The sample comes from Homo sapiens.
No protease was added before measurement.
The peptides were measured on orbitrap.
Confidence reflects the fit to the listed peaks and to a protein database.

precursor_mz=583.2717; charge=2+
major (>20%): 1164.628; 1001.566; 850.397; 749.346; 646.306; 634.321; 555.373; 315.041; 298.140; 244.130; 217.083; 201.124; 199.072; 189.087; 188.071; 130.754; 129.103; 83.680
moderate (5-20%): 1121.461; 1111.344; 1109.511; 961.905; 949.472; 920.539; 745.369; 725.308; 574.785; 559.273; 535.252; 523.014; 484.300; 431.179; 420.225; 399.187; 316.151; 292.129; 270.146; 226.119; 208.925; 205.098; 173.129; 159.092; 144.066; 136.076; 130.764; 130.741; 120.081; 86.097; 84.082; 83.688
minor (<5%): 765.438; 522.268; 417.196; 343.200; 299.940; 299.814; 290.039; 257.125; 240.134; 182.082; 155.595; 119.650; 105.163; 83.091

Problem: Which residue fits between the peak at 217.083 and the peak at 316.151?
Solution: The residue mass of valine (V) is 99.068, which matches the gap of 99.068.

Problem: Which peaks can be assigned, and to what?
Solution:
84.082: imm(K-NH3)
159.092: imm(W)
189.087: a2
199.072: b2-H2O
205.098: y1
217.083: b2
292.129: y2
298.140: b3-H2O
316.151: b3
343.200: VDK internal
399.187: b4-H2O
417.196: b4
420.225: y3
431.179: TDVD internal
535.252: y4
634.321: y5
749.346: y6
850.397: y7
949.472: y8

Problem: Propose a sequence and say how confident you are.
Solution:
#1 DTVTDVDKSW (very high)

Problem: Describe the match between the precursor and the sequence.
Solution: Theory gives m/z 583.2722; the error is then -0.9 ppm.

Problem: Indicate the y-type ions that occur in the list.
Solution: y1, y2, y3, y4, y5, y6, y7 and y8.

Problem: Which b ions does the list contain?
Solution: b2, b3 and b4.